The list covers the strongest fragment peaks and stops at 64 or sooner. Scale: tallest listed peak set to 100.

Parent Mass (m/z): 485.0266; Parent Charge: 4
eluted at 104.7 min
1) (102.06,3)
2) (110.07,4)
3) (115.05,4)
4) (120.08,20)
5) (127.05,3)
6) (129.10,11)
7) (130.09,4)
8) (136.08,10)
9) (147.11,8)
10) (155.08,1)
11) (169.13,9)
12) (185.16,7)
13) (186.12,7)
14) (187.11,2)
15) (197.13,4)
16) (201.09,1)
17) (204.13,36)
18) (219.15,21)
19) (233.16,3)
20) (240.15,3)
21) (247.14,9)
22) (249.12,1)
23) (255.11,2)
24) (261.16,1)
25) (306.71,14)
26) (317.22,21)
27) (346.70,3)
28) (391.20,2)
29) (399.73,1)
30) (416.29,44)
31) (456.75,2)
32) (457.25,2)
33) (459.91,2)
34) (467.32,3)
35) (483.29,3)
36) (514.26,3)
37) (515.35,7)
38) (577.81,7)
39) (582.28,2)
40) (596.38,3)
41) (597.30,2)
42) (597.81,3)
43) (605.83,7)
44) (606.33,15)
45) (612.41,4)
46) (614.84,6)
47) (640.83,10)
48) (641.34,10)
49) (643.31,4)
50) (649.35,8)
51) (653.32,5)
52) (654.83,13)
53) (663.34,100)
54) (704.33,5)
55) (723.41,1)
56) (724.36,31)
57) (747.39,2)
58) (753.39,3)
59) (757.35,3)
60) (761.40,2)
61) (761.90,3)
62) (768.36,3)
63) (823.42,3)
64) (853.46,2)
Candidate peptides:
  DRIEEIRLEGNPVVLGK [firm]
Modified residues: none; Theoretical neutral mass: 1936.0742 Da; Error: +1.6 ppm; Explained intensity: 62%; Cleavages seen: 11 of 16; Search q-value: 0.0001; Precursor neutral mass: 1936.077 Da
What each peak is: Imm-E 102.06 | y1-18 129.10 | y1-17 130.09 | y1 147.11 | int PV-28 169.13 | y2-18 186.12 | y2-17 187.11 | int PV 197.13 | y2 204.13 | b4-17^2+ 249.12 | b2-17 255.11 | y6^2+ 306.71 | y3 317.22 | y4 416.29 | b7^2+ 456.75 | b7^2+ isotope 457.25 | b4 514.26 | y5 515.35 | b9^2+ 577.81 | b10-17^2+ 597.81 | b10^2+ 606.33 | y6 612.41 | b5 643.31 | b11-17^2+ 654.83 | b11^2+ 663.34 | b13^2+ 761.40 | b13^2+ isotope 761.90

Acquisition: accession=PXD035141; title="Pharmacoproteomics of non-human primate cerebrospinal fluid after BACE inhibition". Derived from Macaca mulatta. Sample details: material: cerebrospinal fluid. Peptides were produced with trypsin as the protease. Acquisition details: instrument Q Exactive, fragmentation HCD.